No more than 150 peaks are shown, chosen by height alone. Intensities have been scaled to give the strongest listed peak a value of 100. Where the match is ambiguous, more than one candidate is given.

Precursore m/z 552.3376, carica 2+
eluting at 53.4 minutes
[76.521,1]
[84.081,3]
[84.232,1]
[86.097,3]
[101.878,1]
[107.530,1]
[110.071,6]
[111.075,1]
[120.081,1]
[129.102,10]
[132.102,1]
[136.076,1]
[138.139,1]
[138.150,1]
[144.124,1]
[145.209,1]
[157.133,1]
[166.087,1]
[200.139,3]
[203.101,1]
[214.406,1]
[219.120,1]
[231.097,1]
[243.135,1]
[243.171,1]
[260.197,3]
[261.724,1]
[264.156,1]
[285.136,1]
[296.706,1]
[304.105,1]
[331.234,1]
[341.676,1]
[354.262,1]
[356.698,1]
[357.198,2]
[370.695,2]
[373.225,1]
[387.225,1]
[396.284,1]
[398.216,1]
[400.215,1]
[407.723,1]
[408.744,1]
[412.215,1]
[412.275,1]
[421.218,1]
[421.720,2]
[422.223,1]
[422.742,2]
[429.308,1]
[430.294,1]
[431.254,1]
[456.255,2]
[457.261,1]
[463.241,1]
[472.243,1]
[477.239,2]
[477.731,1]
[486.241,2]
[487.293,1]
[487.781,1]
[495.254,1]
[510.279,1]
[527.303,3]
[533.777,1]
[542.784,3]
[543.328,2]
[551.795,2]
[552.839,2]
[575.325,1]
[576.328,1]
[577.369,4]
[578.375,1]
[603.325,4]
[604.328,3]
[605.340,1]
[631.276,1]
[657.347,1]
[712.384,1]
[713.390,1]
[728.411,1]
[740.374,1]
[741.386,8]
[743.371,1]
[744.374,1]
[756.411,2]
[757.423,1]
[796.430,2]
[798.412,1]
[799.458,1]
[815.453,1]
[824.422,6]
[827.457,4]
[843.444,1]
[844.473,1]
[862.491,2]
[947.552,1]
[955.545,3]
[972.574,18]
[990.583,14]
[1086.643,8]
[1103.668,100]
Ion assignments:
mz,ion
132.102,y1
260.197,y2
331.234,y3
577.369,y5
412.275,b3
527.303,b4
264.156,b4 2+
387.225,b6 2+
844.473,b7
422.742,b7 2+
972.574,b8
243.171,y2-NH3
510.279,b4-NH3
657.347,b5-NH3
756.411,b6-NH3
827.457,b7-NH3
955.545,b8-NH3
543.328,precursor-H2O 2+
1103.668,precursor
84.081,imm(K-NH3)
86.097,imm(L/I)
120.081,imm(F)
578.375,y5 isotope
Candidate: RVRDFVAKL
Confidence in the match: firm
PTMs: none; Chemical formula: C50H86N16O12; Error: -0.4 ppm; Backbone bonds with an ion: 5 of 8; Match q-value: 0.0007; Source protein: Sortilin (SORT1, Q99523); Observed mass: 1102.661 Da; Order not shown by the fragments: R1-R3, F5-V6

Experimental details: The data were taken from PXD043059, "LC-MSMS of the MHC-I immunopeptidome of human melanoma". The analysed material came from Homo sapiens. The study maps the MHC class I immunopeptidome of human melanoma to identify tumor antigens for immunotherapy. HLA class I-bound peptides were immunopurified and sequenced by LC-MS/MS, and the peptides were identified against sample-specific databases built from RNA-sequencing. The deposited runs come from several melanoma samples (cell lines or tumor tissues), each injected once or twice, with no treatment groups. Experimental condition: extract: MHC class I immunoprecipitated peptides. Prep note: protease digestion skipped. These spectra were measured on orbitrap.